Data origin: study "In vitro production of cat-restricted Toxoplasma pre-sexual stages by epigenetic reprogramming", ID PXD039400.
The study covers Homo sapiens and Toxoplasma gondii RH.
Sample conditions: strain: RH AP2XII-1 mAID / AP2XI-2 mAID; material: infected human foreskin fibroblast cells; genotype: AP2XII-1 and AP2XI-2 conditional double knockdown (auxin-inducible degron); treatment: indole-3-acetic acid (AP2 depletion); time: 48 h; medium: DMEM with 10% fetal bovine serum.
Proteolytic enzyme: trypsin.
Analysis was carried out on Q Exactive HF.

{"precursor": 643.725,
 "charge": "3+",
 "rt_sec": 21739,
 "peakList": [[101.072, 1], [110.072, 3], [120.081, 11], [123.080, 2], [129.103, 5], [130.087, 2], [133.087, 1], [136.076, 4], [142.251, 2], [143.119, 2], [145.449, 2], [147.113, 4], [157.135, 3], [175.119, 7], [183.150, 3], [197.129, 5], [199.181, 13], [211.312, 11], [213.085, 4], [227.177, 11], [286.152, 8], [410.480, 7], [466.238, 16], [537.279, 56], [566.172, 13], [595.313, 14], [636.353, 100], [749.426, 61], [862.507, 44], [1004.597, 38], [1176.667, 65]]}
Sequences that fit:
1) LILTGAAITAAALLVAYQR (confidence 99%)
Molecular formula: C89H153N23O24; Calculated monoisotopic mass: 1928.1459 Da; Matched intensity: 82%; Bonds covered: 9 of 18; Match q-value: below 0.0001
Annotation:
  175.119 y1
  466.238 y3
  537.279 y4
  636.353 y5
  749.426 y6
  862.507 y7
  1004.597 y9
  1176.667 y11
  227.177 b2
  286.152 y2-NH3
  199.181 a2
  101.072 imm. Q
  136.076 imm. Y